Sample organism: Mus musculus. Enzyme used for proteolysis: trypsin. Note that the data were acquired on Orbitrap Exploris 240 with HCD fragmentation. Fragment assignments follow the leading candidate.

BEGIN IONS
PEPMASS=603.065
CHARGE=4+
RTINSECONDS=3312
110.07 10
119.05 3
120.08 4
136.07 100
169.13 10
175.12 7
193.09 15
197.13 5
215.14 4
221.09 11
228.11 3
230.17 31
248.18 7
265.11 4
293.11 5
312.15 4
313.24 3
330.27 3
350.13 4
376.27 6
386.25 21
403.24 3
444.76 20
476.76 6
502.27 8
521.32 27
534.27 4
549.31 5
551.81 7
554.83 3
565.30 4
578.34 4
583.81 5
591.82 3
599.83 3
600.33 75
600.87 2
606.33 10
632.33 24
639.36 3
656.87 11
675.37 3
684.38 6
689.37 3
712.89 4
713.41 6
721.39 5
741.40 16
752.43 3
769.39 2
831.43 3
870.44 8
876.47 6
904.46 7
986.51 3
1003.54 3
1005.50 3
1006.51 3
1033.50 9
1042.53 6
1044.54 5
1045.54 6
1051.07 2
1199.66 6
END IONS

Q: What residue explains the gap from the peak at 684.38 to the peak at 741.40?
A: The gap amounts to 57.02; the matching residue is glycine (G) at residue mass 57.02.

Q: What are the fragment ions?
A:
175.12 → y1
403.24 → y4++
476.76 → y5++
534.27 → y6++
583.81 → y7++
632.33 → y8++
521.32 → b2
684.38 → b3
741.40 → b4
904.46 → b5
1033.50 → b6
675.37 → y3-NH3
444.76 → y5-CH4SO++
1003.54 → y6-CH4SO
502.27 → y6-CH4SO++
551.81 → y7-CH4SO++
1199.66 → y8-CH4SO
600.33 → y8-CH4SO++
713.41 → a4
876.47 → a5
312.15 → int. PVD
350.13 → int. GYE
578.34 → int. K[TMT6plex]YG
136.07 → Y immonium
230.17 → cleaved tag

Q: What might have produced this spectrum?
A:
1. YK[TMT6plex]YGYEIPVDM[Oxidation]LC[Carbamidomethyl]K[TMT6plex]R (confidence 0.99)

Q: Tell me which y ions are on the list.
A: y1, y4, y5, y6, y7 and y8.

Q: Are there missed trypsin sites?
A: The number of missed sites is 2: after K2 and K14.

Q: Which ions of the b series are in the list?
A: b2, b3, b4, b5 and b6.

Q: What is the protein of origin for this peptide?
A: Proteasome subunit alpha type-6 (Psma6, Q9QUM9), residues 103 to 117.